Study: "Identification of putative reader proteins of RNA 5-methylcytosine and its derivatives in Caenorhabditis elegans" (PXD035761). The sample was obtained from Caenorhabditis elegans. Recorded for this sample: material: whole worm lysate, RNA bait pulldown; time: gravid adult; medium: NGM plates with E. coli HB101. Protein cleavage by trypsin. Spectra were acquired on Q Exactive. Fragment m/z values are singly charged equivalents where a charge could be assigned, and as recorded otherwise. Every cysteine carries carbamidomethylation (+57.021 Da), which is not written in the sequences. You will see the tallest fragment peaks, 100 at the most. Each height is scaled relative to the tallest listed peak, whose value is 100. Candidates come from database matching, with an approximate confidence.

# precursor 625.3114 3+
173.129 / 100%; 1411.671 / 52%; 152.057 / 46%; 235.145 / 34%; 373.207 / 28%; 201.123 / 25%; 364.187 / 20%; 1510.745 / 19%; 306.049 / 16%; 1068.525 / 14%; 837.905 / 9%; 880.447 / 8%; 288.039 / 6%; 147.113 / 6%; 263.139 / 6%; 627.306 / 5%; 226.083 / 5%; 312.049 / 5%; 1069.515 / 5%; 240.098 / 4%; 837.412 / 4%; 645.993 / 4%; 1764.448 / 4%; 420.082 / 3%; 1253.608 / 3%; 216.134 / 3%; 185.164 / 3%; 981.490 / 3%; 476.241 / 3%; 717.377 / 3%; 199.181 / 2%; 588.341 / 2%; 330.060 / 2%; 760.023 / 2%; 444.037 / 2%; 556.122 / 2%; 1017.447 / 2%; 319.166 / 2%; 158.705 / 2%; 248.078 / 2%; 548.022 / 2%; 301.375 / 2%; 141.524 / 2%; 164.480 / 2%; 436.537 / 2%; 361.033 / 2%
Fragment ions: 147.113 -> y1 +K, 373.207 -> y3 +PE, 588.341 -> y5 +SK, 717.377 -> y6 +E, 880.447 -> y7 +Y, 981.490 -> y8 +T, 1068.525 -> y9 +S, 1253.608 -> y11 +GQ, 627.306 -> y11++, 1411.671 -> y13 +GT, 1510.745 -> y14 +V, 837.412 -> y15++ +Y, 201.123 -> b2 +SI, 364.187 -> b3 +Y, 173.129 -> a2, 216.134 -> internal SK, 235.145 -> internal YV-CO, 263.139 -> internal YV
First choice: SIYVGTGQSTYESKPEK
ID confidence: confident, 99%
Mods: none
Calculated monoisotopic mass: 1872.9105 Da
Mass error: +1.0 ppm
Intensity explained: 70%
Species: Caenorhabditis elegans
Observed mass: 1872.912 Da